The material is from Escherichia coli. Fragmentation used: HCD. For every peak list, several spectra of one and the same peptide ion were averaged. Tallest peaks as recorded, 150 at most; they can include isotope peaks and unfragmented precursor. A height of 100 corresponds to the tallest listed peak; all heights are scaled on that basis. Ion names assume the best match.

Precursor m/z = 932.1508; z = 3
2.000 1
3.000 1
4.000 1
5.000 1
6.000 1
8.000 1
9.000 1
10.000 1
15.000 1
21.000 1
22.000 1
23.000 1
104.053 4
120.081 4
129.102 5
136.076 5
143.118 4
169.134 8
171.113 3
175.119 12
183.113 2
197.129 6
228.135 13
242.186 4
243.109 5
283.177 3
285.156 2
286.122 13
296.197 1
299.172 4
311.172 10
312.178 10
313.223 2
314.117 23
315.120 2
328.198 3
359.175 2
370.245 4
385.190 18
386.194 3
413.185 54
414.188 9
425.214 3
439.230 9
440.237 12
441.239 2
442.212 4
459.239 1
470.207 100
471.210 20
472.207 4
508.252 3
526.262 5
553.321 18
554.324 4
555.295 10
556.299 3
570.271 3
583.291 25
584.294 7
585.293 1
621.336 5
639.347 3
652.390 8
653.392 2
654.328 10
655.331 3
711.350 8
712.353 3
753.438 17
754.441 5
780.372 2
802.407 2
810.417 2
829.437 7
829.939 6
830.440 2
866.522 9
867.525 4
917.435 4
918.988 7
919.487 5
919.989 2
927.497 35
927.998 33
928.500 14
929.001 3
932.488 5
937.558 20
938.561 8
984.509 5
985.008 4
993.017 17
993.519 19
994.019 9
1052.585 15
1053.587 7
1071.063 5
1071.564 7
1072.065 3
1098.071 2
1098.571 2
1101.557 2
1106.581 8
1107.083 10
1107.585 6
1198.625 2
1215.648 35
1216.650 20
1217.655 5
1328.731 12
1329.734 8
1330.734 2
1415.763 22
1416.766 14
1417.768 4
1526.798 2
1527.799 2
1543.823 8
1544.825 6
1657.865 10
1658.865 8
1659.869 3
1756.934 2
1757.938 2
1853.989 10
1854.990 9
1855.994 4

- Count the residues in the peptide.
  Its length is 26 residues.

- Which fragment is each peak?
  * 175.12 = y1 +R
* 312.18 = y2 +H
* 440.24 = y3 +Q
* 553.32 = y4 +L
* 652.39 = y5 +V
* 753.44 = y6 +T
* 866.52 = y7 +L
* 937.56 = y8 +A
* 1052.59 = y9 +D
* 1215.65 = y10 +Y
* 1328.73 = y11 +I
* 1415.76 = y12 +S
* 1543.82 = y13 +Q
* 1657.87 = y14 +N
* 829.44 = y14 2+
* 1756.93 = y15 +V
* 1853.99 = y16 +P
* 927.50 = y16 2+
* 993.02 = y17 2+ +M
* 1071.06 = y19 2+ +GV
* 1106.58 = y20 2+ +A
* 314.12 = b3 +C(+39.99)GI
* 413.19 = b4 +V
* 470.21 = b5 +G
* 583.29 = b6 +I
* 654.33 = b7 +A
* 711.35 = b8 +G
* 810.42 = b9 +V
* 1198.63 = y10-NH3
* 1526.80 = y13-NH3
* 918.99 = y16-NH3 2+
* 984.51 = y17-NH3 2+
* 1098.07 = y20-NH3 2+
* 286.12 = a3
* 385.19 = a4
* 442.21 = a5
* 555.30 = a6
* 143.12 = int(GI-CO)
* 169.13 = int(PV-CO)
* 171.11 = int(GI)
* 197.13 = int(PV)
* 228.14 = int(AGV)
* 243.11 = int(NQ)
* 299.17 = int(GIAG)
* 311.17 = int(PVN)
* 359.18 = int(AGVM)
* 439.23 = int(PVNQ)
* 526.26 = int(PVNQS)
* 639.35 = int(PVNQSI)
* 104.05 = immonium M
* 136.08 = immonium Y
* 315.12 = b3 M+1
* 386.19 = a4 M+1
* 414.19 = b4 M+1
* 441.24 = y3 M+1
* 471.21 = b5 M+1
* 472.21 = b5 M+2
* 554.32 = y4 M+1
* 556.30 = a6 M+1
* 584.29 = b6 M+1
* 585.29 = b6 M+2
* 653.39 = y5 M+1
* 655.33 = b7 M+1
* 712.35 = b8 M+1
* 754.44 = y6 M+1
* 829.94 = y14 2+ M+1
* 830.44 = y14 2+ M+2
* 867.53 = y7 M+1
* 919.49 = y16-NH3 2+ M+1
* 919.99 = y16-NH3 2+ M+2
* 928.00 = y16 2+ M+1
* 928.50 = y16 2+ M+2
* 929.00 = y16 2+ M+3
* 938.56 = y8 M+1
* 985.01 = y17-NH3 2+ M+1
* 993.52 = y17 2+ M+1
* 994.02 = y17 2+ M+2
* 1053.59 = y9 M+1
* 1071.56 = y19 2+ M+1
* 1072.07 = y19 2+ M+2
* 1098.57 = y20-NH3 2+ M+1
* 1107.08 = y20 2+ M+1
* 1107.59 = y20 2+ M+2
* 1216.65 = y10 M+1
* 1217.66 = y10 M+2
* 1329.73 = y11 M+1
* 1330.73 = y11 M+2
* 1416.77 = y12 M+1
* 1417.77 = y12 M+2
* 1527.80 = y13-NH3 M+1
* 1544.83 = y13 M+1
* 1658.87 = y14 M+1
* 1659.87 = y14 M+2
* 1757.94 = y15 M+1
* 1854.99 = y16 M+1
* 1855.99 = y16 M+2

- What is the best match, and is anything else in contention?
  C(+39.99)GIVGIAGVMPVNQSIYDALTVLQHR (very high)

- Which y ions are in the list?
  y1, y2, y3, y4, y5, y6, y7, y8, y9, y10, y11, y12, y13, y14, y15, y16, y17, y19 and y20.